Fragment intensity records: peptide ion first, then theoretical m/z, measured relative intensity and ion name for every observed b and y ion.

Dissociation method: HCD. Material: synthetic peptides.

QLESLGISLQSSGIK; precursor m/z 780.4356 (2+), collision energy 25
picco 147.113 int. 4 (y1)
picco 242.150 int. 20 (b2)
picco 317.218 int. 3 (y3)
picco 371.193 int. 13 (b3)
picco 404.250 int. 4 (y4)
picco 458.225 int. 6 (b4)
picco 491.282 int. 10 (y5)
picco 551.827 int. 2 (y11²⁺)
picco 571.309 int. 8 (b5)
picco 595.343 int. 2 (y12²⁺)
picco 619.341 int. 11 (y6)
picco 628.330 int. 6 (b6)
picco 659.864 int. 1 (y13²⁺)
picco 732.425 int. 12 (y7)
picco 741.414 int. 7 (b7)
picco 819.457 int. 73 (y8)
picco 828.446 int. 2 (b8)
picco 932.541 int. 17 (y9)
picco 989.563 int. 100 (y10)
picco 1102.647 int. 16 (y11)
picco 1189.679 int. 24 (y12)
picco 1318.721 int. 23 (y13)
picco 1413.758 int. 1 (b14)
picco 1431.805 int. 1 (y14)

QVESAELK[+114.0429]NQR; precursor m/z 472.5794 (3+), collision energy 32
picco 175.119 int. 14 (y1)
picco 228.134 int. 6 (b2)
picco 303.178 int. 20 (y2)
picco 330.183 int. 10 (y4²⁺)
picco 357.177 int. 3 (b3)
picco 386.725 int. 22 (y5²⁺)
picco 417.220 int. 100 (y3)
picco 444.209 int. 2 (b4)
picco 451.246 int. 4 (y6²⁺)
picco 486.765 int. 6 (y7²⁺)
picco 515.246 int. 3 (b5)
picco 530.281 int. 5 (y8²⁺)
picco 557.280 int. 5 (b9²⁺)
picco 594.802 int. 4 (y9²⁺)
picco 644.289 int. 3 (b6)
picco 659.358 int. 66 (y4)
picco 772.442 int. 33 (y5)
picco 901.485 int. 15 (y6)
picco 972.522 int. 6 (y7)
picco 1059.554 int. 4 (y8)

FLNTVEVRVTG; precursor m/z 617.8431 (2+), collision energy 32
picco 177.087 int. 4 (y2)
picco 261.160 int. 30 (b2)
picco 375.203 int. 11 (b3)
picco 432.257 int. 12 (y4)
picco 476.250 int. 6 (b4)
picco 531.325 int. 32 (y5)
picco 575.319 int. 1 (b5)
picco 660.367 int. 78 (y6)
picco 759.436 int. 52 (y7)
picco 860.484 int. 44 (y8)
picco 959.531 int. 2 (b8)
picco 974.527 int. 100 (y9)
picco 1087.611 int. 6 (y10)

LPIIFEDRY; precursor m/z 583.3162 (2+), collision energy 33
picco 211.144 int. 55 (b2)
picco 324.228 int. 23 (b3)
picco 338.182 int. 10 (y2)
picco 437.312 int. 4 (b4)
picco 453.209 int. 10 (y3)
picco 526.774 int. 32 (y8²⁺)
picco 582.252 int. 13 (y4)
picco 729.320 int. 70 (y5)
picco 842.404 int. 100 (y6)
picco 955.488 int. 51 (y7)
picco 1052.541 int. 18 (y8)

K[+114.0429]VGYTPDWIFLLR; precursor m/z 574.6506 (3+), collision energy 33
picco 175.119 int. 10 (y1)
picco 274.681 int. 2 (y4²⁺)
picco 288.203 int. 7 (y2)
picco 331.223 int. 1 (y5²⁺)
picco 342.214 int. 5 (b2)
picco 399.235 int. 2 (b3)
picco 401.287 int. 18 (y3)
picco 530.303 int. 6 (y8²⁺)
picco 531.256 int. 2 (b8²⁺)
picco 548.355 int. 100 (y4)
picco 562.298 int. 8 (b4)
picco 661.440 int. 34 (y5)
picco 663.346 int. 25 (b5)
picco 847.519 int. 13 (y6)
picco 875.426 int. 23 (b7)
picco 962.546 int. 7 (y7)
picco 1059.599 int. 4 (y8)
picco 1061.505 int. 16 (b8)
picco 1174.589 int. 2 (b9)